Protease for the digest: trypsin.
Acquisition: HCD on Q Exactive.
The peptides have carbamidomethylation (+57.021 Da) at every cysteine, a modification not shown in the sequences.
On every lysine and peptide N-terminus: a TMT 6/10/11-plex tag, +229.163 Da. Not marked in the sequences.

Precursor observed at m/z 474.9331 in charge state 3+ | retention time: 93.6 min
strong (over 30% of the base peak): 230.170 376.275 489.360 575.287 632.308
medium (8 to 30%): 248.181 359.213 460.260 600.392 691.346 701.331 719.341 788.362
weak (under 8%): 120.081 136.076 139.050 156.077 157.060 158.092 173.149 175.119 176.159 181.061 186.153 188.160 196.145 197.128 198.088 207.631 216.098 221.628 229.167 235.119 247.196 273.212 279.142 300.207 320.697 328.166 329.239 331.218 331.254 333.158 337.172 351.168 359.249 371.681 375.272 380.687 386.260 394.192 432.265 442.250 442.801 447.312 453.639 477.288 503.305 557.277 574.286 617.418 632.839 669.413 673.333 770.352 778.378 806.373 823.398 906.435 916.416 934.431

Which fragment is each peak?
376.275 -> y1, 489.360 -> y2, 575.287 -> b3, 632.308 -> b4, 230.170 -> cleaved tag, 600.392 -> y3-NH3, 719.341 -> b5, 701.331 -> b5-H2O, 691.346 -> a5, 359.213 -> b1, 460.260 -> b2, 788.362 -> b6-H2O, 442.250 -> b2-H2O, 216.098 -> int. SQ, 617.418 -> y3, 806.373 -> b6, 934.431 -> b7, 331.218 -> a1, 778.378 -> a6, 557.277 -> b3-H2O, 906.435 -> a7, 916.416 -> b7-H2O, 432.265 -> a2, 359.249 -> y1-NH3, 198.088 -> int. SQ-H2O

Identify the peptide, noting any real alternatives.
  ETDGSSQIK, 99%

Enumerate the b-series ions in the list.
b1, b2, b3, b4, b5, b6 and b7.

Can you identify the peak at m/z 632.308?
m/z 632.308 = b4; the first 4 residues (ETDG), charge 1+.

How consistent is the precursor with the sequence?
Error +0.5 ppm vs. calculated m/z 474.9329.

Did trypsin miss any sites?
None were missed.